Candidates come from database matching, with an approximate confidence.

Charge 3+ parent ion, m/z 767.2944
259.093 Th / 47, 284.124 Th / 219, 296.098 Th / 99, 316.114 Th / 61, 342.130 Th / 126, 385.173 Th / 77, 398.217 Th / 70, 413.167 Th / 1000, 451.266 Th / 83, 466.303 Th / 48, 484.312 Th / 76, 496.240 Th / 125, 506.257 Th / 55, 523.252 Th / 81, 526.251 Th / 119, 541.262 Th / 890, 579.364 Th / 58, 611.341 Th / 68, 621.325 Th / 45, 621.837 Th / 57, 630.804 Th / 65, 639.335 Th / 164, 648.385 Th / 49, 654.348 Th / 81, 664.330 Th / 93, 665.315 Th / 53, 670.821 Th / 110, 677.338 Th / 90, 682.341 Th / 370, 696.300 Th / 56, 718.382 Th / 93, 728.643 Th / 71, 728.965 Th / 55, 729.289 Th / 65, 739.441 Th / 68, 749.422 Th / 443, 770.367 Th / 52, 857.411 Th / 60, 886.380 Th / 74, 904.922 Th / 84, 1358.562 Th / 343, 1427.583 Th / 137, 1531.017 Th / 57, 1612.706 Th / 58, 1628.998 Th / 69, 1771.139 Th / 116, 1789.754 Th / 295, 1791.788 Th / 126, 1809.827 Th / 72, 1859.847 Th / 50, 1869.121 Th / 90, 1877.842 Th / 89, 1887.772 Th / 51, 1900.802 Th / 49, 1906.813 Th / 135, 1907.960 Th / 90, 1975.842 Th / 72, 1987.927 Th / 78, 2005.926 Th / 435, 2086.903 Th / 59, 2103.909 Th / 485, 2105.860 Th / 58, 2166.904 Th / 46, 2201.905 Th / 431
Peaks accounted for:
296.098: b2
451.266: b5-H3PO4
506.257: y5
579.364: b6-H3PO4
677.338: b6
770.367: y7
1358.562: y13-H3PO4
1906.813: y18-H3PO4
First choice: KS[+79.9663]PVGKS[+79.9663]PPS[+79.9663]T[+79.9663]GSTYGSSQK
P(correct): 0.40
Alternative assignments: KS[+79.9663]PVGKS[+79.9663]PPS[+79.9663]TGS[+79.9663]TYGSSQK (0.30); KS[+79.9663]PVGKS[+79.9663]PPST[+79.9663]GS[+79.9663]TYGSSQK (0.15)
Protein: Thyroid hormone receptor-associated protein 3 (THRAP3, Q9Y2W1)
Location: 314-333
Species: Homo sapiens
Measured neutral mass: 2298.861 Da

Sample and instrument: The sample is from Homo sapiens. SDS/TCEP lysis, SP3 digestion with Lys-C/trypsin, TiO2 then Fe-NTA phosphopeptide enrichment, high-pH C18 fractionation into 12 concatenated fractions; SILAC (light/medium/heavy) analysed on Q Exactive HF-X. Protease for the digest: trypsin. The peptides were measured on Q Exactive HF-X. The software merged each recognised isotope cluster into one peak at charge 1.